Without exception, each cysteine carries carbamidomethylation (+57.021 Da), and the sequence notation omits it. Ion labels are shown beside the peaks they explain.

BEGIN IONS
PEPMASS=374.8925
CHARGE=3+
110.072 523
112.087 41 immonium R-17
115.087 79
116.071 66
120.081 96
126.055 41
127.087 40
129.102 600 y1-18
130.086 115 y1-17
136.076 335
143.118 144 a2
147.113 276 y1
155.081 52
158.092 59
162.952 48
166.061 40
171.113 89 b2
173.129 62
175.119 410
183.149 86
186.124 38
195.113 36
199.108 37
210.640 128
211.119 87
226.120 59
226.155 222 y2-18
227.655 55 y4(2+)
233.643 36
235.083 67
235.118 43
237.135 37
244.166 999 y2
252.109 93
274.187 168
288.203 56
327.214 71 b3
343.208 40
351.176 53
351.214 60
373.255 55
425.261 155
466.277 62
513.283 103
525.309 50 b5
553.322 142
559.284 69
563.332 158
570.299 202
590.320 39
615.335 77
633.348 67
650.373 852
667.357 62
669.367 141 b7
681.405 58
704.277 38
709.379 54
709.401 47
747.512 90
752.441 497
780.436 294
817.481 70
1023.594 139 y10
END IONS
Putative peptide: VARPTSGPIPK
Assignment confidence: 0.99
Lower-ranked matches: none in contention
Modifications: none | Molecular formula: C50H87N15O14 | Calculated monoisotopic mass: 1121.6557 Da | Error: -0.0 ppm | Intensity explained: 32% | Bond coverage: 7 of 10 | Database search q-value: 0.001 | Precursor neutral mass: 1121.656 Da | Stretches of unproven order: P4-T5, S6-G7, P8-I9

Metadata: Species in the dataset: Spodoptera frugiperda and Trichoplusia ni. Sample conditions: strain: Sf21; material: cells; extract: tryptic peptides, high pH reversed-phase prefractionated; method: MaxQuant Andromeda peak list, HCD FTMS. Proteins were cut into peptides with trypsin. Fragment m/z values are singly charged equivalents where a charge could be assigned, and as recorded otherwise.